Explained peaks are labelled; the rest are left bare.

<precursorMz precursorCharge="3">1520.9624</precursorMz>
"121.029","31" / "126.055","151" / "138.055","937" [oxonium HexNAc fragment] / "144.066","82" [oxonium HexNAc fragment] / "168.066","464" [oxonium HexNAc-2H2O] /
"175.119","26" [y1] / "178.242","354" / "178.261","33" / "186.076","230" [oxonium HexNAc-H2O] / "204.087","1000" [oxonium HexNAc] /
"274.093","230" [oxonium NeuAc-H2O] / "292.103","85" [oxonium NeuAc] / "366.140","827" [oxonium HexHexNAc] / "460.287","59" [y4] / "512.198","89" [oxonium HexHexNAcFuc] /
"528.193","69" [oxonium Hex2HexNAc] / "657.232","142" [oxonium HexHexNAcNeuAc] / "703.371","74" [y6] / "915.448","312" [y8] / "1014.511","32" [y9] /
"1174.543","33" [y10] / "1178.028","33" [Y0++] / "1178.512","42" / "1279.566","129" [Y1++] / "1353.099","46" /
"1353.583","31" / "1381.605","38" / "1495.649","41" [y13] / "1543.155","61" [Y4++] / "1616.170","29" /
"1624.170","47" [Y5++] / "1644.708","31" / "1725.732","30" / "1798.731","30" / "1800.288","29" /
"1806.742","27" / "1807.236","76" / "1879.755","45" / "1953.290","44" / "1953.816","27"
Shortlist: {"GLTFQQNASSM(ox)C(cam)VPDQDTAIR, glycosylated (about 2206 Da of glycan, composition uncertain)": "fairly confident"}

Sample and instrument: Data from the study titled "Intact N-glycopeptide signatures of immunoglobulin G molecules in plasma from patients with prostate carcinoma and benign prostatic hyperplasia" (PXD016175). Species sampled: Homo sapiens. The sample: material: blood plasma, purified IgG; clinical group: prostate carcinoma; extract: HILIC N-glycopeptide enrichment. Proteolysis: trypsin. The measurements used Orbitrap Fusion Lumos as the mass spectrometer and HCD for fragmentation.